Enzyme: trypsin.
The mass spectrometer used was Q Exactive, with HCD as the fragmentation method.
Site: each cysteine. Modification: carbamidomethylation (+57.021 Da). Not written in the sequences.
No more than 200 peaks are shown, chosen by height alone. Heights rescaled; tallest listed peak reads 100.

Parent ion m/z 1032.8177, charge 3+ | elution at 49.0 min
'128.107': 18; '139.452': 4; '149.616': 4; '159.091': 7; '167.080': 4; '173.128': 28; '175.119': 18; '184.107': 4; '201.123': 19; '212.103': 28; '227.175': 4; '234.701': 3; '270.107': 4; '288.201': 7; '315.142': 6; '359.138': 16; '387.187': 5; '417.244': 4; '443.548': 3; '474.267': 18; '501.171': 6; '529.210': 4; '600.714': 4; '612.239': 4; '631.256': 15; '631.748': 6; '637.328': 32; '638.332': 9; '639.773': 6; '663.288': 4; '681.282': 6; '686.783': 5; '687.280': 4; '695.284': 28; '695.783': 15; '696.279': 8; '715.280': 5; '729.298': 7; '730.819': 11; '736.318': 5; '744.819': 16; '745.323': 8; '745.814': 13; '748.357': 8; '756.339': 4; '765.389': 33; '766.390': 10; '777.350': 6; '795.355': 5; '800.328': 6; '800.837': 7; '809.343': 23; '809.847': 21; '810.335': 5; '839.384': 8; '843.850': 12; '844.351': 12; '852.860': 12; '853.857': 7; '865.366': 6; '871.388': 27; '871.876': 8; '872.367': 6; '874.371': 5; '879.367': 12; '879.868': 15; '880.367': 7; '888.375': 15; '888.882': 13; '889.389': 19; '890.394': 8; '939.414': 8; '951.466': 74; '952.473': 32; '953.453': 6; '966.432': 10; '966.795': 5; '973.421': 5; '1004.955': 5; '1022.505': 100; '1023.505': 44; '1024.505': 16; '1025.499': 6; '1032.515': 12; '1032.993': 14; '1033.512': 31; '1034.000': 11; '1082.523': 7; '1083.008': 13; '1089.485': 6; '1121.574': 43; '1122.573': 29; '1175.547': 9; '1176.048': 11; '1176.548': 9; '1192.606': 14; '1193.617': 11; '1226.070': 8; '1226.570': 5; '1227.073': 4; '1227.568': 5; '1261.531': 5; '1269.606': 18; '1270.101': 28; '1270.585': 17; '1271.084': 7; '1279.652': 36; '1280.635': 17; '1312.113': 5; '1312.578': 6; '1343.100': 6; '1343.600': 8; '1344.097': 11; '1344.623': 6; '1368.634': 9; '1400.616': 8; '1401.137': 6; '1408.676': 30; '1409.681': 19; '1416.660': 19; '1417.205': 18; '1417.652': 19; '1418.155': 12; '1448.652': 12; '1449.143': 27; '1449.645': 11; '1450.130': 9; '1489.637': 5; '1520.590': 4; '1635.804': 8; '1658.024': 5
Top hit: VTPNM[+15.9949]STWRPCDQVESAVAWQYGIER - confident
Calculated monoisotopic mass: 3095.4229 Da; Intensity explained: 54%; Stretches of unproven order: V1-T2, P3-N4, R9-D12, I24-E25
Fragment ions:
159.091 → W immonium
173.128 → a2
175.119 → y1
184.107 → int(PN-CO)
201.123 → b2
212.103 → int(PN)
315.142 → int(WQ)
359.138 → int(PNM[+15.9949])
387.187 → int(VESA)
417.244 → y3
474.267 → y4
637.328 → y5
638.332 → y5 13C
748.357 → y6-NH3
765.389 → y6
766.390 → y6 13C
795.355 → b13(2+)
951.466 → y7
952.473 → y7 13C
1022.505 → y8
1023.505 → y8 13C
1024.505 → y8 13C2
1082.523 → y18(2+)
1121.574 → y9
1122.573 → b10-CH4SO
1175.547 → y19(2+)
1176.048 → y19(2+) 13C
1176.548 → y19(2+) 13C2
1192.606 → y10
1193.617 → y10 13C
1226.070 → y20(2+)
1226.570 → y20(2+) 13C
1227.073 → y20(2+) 13C2
1227.568 → y20(2+) 13C3
1269.606 → y21(2+)
1270.101 → y21(2+) 13C
1279.652 → y11
1312.113 → b22(2+)
1343.100 → y22(2+)
1343.600 → y22(2+) 13C
1344.097 → y22(2+) 13C2
1408.676 → y12
1409.681 → y12 13C
1416.660 → y24-CH4SO(2+)
1448.652 → y24(2+)
1449.143 → y24(2+) 13C
1449.645 → y24(2+) 13C2
1635.804 → y14